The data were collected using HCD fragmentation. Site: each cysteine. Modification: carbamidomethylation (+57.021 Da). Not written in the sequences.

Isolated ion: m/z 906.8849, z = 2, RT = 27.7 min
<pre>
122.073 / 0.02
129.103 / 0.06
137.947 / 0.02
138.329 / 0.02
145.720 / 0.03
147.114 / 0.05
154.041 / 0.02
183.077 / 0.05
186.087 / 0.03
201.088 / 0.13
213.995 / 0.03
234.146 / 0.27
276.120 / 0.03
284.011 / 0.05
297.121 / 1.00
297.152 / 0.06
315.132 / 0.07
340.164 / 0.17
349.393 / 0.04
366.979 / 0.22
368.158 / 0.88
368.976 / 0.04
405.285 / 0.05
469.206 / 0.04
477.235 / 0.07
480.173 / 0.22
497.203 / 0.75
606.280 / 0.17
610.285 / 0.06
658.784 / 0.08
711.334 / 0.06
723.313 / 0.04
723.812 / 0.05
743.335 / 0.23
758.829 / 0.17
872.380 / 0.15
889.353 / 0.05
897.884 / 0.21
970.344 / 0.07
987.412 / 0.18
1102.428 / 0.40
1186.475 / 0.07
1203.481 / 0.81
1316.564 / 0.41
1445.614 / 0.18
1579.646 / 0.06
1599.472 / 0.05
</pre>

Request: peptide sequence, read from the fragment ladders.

Precursor record: m/z 906.8849 | charge 2+ | neutral mass 1811.755 Da.

Stepping through the y ions from the C-terminus, beginning from water plus a proton (19.018):
y1 147.114: +128.096 = K
y2 234.146: +87.032 = S
y4 477.235: +243.089 = tentatively D + Q, or E + N, or G + W, order unknown
y5 606.280: +129.045 = E
y6 743.335: +137.055 = H
y7 872.380: +129.045 = E
y8 987.412: +115.032 = D
y9 1102.428: +115.016 = D
y10 1203.481: +101.053 = T
y11 1316.564: +113.083 = L/I
y12 1445.614: +129.050 = E
MH+ minus the last y ion: 367.15 = a gap (residues unknown)

The b series goes from the N-terminus, and its starting value is a proton (1.007):
b(n) 183.077: +182.070 = a gap (residues unknown)
b(n) 297.121: +114.044 = N
b(n) 368.158: +71.037 = A
b(n) 497.203: +129.045 = E
b(n) 610.285: +113.082 = L/I
b(n) 711.334: +101.049 = T

Combined: [gap 182.070]NAELTDDEHE[gap 243.089]SK. These steps give only the mass of each gap. L = Leu or Ile.

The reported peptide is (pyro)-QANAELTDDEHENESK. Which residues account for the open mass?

182.070 Da is (pyro)-QA, whose residues add up to 182.069.
243.089 Da is NE, whose residues add up to 243.086.
The peptide's calculated mass is 1811.745 Da.

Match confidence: high, 99%
Interpreted peaks:
129.103  y1-H2O
147.114  y1
183.077  b2
186.087  int. AN
201.088  int. AE
234.146  y2
297.121  b3
315.132  int. NAE
340.164  a4
368.158  b4
469.206  a5
477.235  y4
480.173  b5-NH3
497.203  b5
606.280  y5
610.285  b6
658.784  y11++
711.334  b7
723.313  y12++
723.812  y12++ 13C
743.335  y6
758.829  y13++
872.380  y7
897.884  prec-H2O++
987.412  y8
1102.428  y9
1203.481  y10
1316.564  y11
1445.614  y12